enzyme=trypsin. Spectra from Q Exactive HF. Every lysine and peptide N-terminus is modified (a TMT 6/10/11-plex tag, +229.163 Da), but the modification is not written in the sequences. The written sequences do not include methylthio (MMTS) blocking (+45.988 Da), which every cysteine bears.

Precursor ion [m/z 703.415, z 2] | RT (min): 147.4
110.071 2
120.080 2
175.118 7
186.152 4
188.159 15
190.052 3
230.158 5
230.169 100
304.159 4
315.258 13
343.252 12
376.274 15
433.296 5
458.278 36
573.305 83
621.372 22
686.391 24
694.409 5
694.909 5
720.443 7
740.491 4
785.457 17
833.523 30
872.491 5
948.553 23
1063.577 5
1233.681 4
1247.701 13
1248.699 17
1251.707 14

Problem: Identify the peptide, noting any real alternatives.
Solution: LDDLVSTGK (firm)

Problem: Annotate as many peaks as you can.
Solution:
whole tag 230.17
a1 315.26
b1 343.25
y1 376.27
y2 433.30
b2 458.28
b3 573.31
y4 621.37
b4 686.39
precursor-H2O^2 694.41
precursor-NH3^2 694.91
y5 720.44
b5 785.46
y6 833.52
b6 872.49
y7 948.55
y8 1063.58

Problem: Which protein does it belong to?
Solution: ATP-dependent RNA helicase DDX1 (Ddx1, Q91VR5, Mus musculus), residues 350 to 358; number of other genes with the same peptide: 1.

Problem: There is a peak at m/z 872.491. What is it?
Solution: m/z 872.491 = b6; the first 6 residues (LDDLVS), charge 1+.

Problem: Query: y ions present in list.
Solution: y1, y2, y4, y5, y6, y7 and y8.

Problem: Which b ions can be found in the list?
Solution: b1, b2, b3, b4, b5 and b6.